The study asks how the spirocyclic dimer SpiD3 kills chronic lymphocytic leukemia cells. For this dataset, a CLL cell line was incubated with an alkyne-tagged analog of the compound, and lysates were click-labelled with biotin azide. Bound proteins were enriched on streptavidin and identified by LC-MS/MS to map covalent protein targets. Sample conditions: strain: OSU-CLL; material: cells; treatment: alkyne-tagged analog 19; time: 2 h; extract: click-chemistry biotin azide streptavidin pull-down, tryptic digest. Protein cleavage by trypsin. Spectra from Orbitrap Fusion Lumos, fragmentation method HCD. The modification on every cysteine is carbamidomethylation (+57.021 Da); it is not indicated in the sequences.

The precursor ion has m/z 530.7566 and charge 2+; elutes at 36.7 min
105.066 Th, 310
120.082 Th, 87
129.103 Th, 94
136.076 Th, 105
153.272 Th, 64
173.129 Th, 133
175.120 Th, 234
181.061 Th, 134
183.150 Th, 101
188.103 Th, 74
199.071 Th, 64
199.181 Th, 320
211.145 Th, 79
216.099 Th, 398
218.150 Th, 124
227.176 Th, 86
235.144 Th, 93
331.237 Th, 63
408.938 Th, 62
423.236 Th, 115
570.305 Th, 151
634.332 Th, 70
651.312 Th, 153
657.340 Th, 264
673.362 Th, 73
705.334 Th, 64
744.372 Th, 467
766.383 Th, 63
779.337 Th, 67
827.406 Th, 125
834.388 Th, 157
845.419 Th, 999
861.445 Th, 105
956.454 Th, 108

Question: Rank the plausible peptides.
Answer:
* SQTSSFFTR - confident

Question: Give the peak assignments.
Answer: {"120.08": "imm(F)", "175.12": "y1", "188.10": "a2", "199.07": "b2-17", "216.10": "b2", "423.24": "y3", "570.31": "y4", "657.34": "y5", "744.37": "y6", "827.41": "y7-18", "845.42": "y7", "956.45": "y8-17"}

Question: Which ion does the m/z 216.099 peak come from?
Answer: The identity of the m/z 216.099 peak is b2: the first 2 residues (SQ), charge 1+.

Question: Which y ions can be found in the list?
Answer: y1, y3, y4, y5, y6 and y7.

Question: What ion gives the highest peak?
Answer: It is y7 at m/z 845.419: the last 7 residues (TSSFFTR), charge 1+.